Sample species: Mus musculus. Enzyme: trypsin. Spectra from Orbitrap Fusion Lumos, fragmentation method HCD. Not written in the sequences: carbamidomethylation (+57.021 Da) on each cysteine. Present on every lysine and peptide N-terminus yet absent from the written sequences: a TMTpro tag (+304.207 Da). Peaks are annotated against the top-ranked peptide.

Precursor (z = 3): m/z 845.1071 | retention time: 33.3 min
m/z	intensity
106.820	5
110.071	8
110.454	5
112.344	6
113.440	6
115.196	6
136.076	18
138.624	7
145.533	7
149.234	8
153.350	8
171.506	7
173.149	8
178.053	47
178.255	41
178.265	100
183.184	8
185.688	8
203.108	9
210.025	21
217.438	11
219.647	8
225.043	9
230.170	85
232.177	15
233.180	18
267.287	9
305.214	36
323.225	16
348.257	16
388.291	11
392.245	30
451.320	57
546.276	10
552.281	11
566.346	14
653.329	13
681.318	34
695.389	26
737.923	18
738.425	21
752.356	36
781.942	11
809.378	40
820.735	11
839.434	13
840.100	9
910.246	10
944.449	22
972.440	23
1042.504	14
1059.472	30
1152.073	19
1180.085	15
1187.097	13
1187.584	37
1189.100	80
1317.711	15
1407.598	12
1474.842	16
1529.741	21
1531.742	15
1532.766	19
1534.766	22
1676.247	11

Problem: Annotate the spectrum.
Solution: y(1) +K at 451.320, y(2) +D at 566.346, y(3) +E at 695.389, y(7) at 1474.842, y(7)^2+ at 737.923, b(1) +S at 392.245, b(2) +C at 552.281, b(3) +E at 681.318, b(4) +A at 752.356, b(5) +G at 809.378, b(6) +Y at 972.440, b(7) +S at 1059.472, a(3) at 653.329, a(6) at 944.449, precursor-NH3^3+ at 839.434, imm(Y) at 136.076, whole tag at 305.214, y(7)^2+ iso1 at 738.425

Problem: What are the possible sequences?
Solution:
1. SCEAGYSPSYKEDK, near certain, 99%